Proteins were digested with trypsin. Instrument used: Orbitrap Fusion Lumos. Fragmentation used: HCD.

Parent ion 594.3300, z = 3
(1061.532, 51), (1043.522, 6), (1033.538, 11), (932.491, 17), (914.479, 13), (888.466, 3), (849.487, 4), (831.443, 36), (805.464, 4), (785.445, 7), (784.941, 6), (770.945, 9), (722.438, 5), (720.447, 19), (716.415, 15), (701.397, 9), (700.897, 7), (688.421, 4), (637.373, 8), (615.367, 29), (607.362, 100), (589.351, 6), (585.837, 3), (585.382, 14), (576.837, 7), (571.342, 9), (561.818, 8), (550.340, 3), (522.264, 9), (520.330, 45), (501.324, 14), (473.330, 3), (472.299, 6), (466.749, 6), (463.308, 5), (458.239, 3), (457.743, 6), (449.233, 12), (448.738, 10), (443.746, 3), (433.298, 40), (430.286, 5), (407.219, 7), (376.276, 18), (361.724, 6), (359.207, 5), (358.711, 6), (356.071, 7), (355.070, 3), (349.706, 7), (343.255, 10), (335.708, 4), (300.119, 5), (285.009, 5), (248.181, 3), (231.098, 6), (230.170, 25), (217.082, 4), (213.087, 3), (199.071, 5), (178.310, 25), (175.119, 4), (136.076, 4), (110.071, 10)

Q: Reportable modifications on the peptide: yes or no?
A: Yep: a TMT 6/10/11-plex tag on the N-terminus and a TMT 6/10/11-plex tag on K13.

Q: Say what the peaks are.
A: y1 +K(tmt) 376.276, y2 +G 433.298, y3 +S 520.330, y4 +S 607.362, y5 +I 720.447, y6 +E 849.487, b1 +(tmt)-I 343.255, b2 +S 430.286, b3 +A 501.324, b4 +N 615.367, b5 +T 716.415, b6 +D 831.443, b7 +T 932.491, b8 +E 1061.532, y4-H2O 589.351, b7-H2O 914.479, b8-H2O 1043.522, a3 473.330, a5 688.421, a8 1033.538, int(TD-H2O) 199.071, int(TE-H2O) 213.087, int(TD) 217.082, int(TE) 231.098, cleaved tag 230.170

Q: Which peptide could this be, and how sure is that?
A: (tmt)-ISANTDTEISSGK(tmt) [0.99]

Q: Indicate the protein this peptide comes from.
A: MD-2-related lipid recognition domain-containing protein / ML domain-containing protein (At3g11780, F4J7G5), residues 60 to 72; number of other genes with the same peptide: 1.

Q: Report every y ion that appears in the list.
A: y1, y2, y3, y4, y5 and y6.